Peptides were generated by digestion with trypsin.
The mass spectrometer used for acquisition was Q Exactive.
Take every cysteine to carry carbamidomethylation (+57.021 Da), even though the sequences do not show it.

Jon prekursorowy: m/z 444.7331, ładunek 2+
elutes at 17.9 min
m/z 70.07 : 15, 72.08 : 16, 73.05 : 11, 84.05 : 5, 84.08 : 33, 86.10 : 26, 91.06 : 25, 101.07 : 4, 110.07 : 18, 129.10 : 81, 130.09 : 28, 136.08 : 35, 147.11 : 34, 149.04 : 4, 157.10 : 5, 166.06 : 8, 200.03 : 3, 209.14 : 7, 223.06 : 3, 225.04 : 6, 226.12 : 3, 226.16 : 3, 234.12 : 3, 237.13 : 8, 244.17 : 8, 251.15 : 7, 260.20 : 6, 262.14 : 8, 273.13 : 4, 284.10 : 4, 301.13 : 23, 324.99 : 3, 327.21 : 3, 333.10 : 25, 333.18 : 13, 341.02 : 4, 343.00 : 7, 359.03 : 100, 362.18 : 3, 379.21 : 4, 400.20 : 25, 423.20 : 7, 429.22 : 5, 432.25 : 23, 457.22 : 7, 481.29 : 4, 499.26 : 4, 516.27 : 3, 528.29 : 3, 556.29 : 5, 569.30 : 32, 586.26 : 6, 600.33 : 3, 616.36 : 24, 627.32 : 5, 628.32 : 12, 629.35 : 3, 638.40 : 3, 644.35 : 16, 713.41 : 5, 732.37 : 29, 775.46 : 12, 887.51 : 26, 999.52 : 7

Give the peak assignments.
147.11  y1
262.14  y2
333.18  y3
432.25  y4
569.30  y5
732.37  y6
157.10  b2
457.22  b4
556.29  b5
627.32  b6
130.09  y1-NH3
129.10  a2
429.22  a4
528.29  a5
400.20  internal-VYH
423.20  internal-HVAD
72.08  immonium V
84.08  immonium K-NH3
110.07  immonium H
136.08  immonium Y

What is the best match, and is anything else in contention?
GVYHVADK
Est. probability: 99%
Further peaks fit a co-eluting peptide: IHQHLLK/2 at m/z 444.77, with b2 251.15, y2 260.20, b3 379.21, b4 516.27, b5 629.35, y5 638.40, y6 775.46